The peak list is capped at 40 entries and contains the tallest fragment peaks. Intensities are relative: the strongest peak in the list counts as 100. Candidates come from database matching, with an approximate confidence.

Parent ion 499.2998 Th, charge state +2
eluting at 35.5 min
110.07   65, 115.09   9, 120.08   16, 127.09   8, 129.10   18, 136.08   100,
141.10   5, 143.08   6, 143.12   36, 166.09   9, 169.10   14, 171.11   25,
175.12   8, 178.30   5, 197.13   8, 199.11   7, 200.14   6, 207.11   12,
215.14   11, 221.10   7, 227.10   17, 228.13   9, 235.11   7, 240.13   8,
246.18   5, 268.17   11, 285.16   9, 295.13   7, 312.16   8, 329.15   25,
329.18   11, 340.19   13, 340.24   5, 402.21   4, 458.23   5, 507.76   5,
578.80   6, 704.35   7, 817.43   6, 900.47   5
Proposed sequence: AVPEIIEKV
Conf.: fairly high, 90%
Also possible: none
Elemental formula: C46H80N10O14 | Theoretical neutral mass: 996.5855 Da | Precursor error: -0.5 ppm | Matched intensity: 14% | Bonds covered: 3 of 8 | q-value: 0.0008 | Source protein: Electron transfer flavoprotein subunit alpha (O3P69_000669, A0AAW0URM5) | Position in protein: 323-331 | Taxon: Scylla paramamosain
Annotated peaks:
110.07   65 [none], 115.09   9 [none], 120.08   16 [none], 127.09   8 [none], 129.10   18 [none], 136.08   100 [none],
141.10   5 [none], 143.08   6 [none], 143.12   36 [a2], 166.09   9 [none], 169.10   14 [none], 171.11   25 [b2],
175.12   8 [none], 178.30   5 [none], 197.13   8 [none], 199.11   7 [none], 200.14   6 [none], 207.11   12 [none],
215.14   11 [none], 221.10   7 [none], 227.10   17 [none], 228.13   9 [none], 235.11   7 [none], 240.13   8 [none],
246.18   5 [y2], 268.17   11 [b3], 285.16   9 [none], 295.13   7 [none], 312.16   8 [none], 329.15   25 [none],
329.18   11 [none], 340.19   13 [none], 340.24   5 [none], 402.21   4 [none], 458.23   5 [none], 507.76   5 [none],
578.80   6 [none], 704.35   7 [none], 817.43   6 [none], 900.47   5 [none]

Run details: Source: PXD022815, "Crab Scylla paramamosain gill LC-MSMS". Sample: Scylla paramamosain. Protein cleavage by trypsin. Fragment spectra were generated by HCD and measured on Orbitrap Fusion Lumos.